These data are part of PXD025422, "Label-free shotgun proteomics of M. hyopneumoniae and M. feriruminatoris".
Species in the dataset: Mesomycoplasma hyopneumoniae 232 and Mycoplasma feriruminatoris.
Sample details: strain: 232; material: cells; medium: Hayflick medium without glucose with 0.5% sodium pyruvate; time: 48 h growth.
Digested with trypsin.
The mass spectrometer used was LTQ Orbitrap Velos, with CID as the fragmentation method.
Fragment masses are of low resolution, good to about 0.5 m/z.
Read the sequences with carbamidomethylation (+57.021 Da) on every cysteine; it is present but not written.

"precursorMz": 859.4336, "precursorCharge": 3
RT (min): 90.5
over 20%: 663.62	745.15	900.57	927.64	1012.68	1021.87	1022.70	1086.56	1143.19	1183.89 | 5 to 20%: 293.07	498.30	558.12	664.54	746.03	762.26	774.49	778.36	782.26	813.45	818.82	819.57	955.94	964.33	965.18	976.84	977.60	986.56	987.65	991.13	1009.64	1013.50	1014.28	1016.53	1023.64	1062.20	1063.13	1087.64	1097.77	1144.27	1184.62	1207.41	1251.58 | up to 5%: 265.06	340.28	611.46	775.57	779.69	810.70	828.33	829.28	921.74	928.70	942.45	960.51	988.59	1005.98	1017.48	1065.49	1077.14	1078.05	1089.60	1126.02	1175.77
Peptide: YEIEDQYFYPNKPDYLILPR
Probability: 90%
Mods: none; Chemical formula: C123H174N26O35; Calculated mass: 2575.2635 Da; Neutral mass: 2575.279 Da; Residues the ladder does not order: Y1-E2, I3-E4, P10-K12, P13-D14, I17-R20
Fragment annotation: 265.06 a2, 293.07 b2, 498.30 y4, 611.46 y5, 663.62 y11++, 745.15 y12++, 774.49 y6, 778.36 b6, 818.82 y13++, 964.33 y15++, 986.56 y8, 1012.68 y16-H2O++, 1021.87 y16++, 1251.58 b9